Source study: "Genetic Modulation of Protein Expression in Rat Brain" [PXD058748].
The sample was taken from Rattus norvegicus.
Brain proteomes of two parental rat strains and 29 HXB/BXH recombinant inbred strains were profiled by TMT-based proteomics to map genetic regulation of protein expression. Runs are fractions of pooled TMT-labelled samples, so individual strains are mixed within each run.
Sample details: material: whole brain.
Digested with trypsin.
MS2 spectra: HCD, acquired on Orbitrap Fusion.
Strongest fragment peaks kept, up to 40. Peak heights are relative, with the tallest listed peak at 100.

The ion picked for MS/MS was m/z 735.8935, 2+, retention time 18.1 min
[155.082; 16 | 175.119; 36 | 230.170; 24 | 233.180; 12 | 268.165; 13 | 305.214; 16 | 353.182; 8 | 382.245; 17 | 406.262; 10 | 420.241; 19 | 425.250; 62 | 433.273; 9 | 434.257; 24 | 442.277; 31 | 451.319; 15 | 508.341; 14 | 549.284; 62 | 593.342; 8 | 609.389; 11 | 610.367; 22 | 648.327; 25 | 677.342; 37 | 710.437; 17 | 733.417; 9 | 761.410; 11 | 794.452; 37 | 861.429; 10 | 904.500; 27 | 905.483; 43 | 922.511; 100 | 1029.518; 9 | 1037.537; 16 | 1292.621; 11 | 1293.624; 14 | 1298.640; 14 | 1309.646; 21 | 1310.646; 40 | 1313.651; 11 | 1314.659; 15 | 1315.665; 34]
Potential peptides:
* (+304.21)-EDQPSPAPGLR (confident, 99%)
Formula: C57[13C]7H104N16[15N]2O21 | Explained intensity: 63% | Bonds covered: 6 of 10 | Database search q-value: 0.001 | Precursor neutral mass: 1469.772 Da
What each peak is: y1 at 175.119 | y4 at 442.277 | y6 at 610.367 | y8 at 794.452 | y9 at 922.511 | y10 at 1037.537 | b1 at 434.257 | b2 at 549.284 | b3 at 677.342 | b5 at 861.429 | b7 at 1029.518 | y4-NH3 at 425.250 | y6-NH3 at 593.342 | y9-H2O at 904.500 | y9-NH3 at 905.483 | a1 at 406.262 | int PG at 155.082 | int PGL at 268.165 | int PSPA at 353.182 | intact tag at 305.214
Likely also present: (+304.21)-DNNITTGK(+304.21) (2+, m/z 735.92): y1 at 451.319 | y2 at 508.341 | y3 at 609.389 | b3 at 648.327 | y4 at 710.437 | b4 at 761.410